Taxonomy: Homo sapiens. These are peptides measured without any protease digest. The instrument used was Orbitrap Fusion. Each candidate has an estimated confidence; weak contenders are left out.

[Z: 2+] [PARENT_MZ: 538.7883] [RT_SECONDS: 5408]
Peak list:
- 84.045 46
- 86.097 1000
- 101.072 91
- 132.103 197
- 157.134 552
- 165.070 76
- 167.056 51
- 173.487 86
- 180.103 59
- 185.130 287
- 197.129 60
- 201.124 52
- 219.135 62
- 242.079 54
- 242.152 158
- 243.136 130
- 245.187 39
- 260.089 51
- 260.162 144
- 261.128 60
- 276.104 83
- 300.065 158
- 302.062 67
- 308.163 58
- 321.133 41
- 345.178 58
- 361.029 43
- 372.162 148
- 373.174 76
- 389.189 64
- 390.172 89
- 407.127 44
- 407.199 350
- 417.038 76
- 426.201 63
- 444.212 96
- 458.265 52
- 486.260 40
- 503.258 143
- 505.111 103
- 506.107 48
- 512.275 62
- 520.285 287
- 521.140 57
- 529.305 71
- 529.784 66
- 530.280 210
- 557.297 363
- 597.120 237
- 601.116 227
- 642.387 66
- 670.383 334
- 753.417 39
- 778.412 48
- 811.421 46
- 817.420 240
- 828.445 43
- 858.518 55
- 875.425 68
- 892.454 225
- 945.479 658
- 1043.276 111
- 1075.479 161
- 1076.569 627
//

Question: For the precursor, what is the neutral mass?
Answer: Take the m/z, subtract 1.00728, multiply what remains by 2, and you get 1075.562 Da.

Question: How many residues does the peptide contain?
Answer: Length: 10 residues.

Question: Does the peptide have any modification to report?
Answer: Yes. Modification(s): oxidation on M8.

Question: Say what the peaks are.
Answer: 132.103 -> y1; 260.162 -> y2; 407.199 -> y3; 520.285 -> y4; 892.454 -> y8; 185.130 -> b2; 242.152 -> b3; 444.212 -> b5; 557.297 -> b6; 670.383 -> b7; 817.420 -> b8; 945.479 -> b9; 243.136 -> y2-NH3; 389.189 -> y3-H2O; 390.172 -> y3-NH3; 503.258 -> y4-NH3; 875.425 -> y8-NH3; 426.201 -> b5-H2O; 753.417 -> b8-CH4SO; 157.134 -> a2; 529.305 -> a6; 642.387 -> a7; 529.784 -> prec-H2O 2+; 530.280 -> prec-NH3 2+; 1076.569 -> prec; 242.079 -> int GSD-H2O; 260.089 -> int GSD; 261.128 -> int IM[+15.9949]; 276.104 -> int M[+15.9949]Q; 373.174 -> int LGSD; 84.045 -> immonium Q-NH3; 86.097 -> immonium L/I; 101.072 -> immonium Q

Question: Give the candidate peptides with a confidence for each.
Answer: ALGSDIIM[+15.9949]QL - high

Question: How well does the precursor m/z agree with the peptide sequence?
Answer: Compared with the calculated m/z (538.7864), the error amounts to +3.4 ppm.

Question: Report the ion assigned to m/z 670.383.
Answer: The peak at m/z 670.383 is the ion b7, which here means the first 7 residues (ALGSDII), charge 1+.

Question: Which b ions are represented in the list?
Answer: b2, b3, b5, b6, b7, b8 and b9.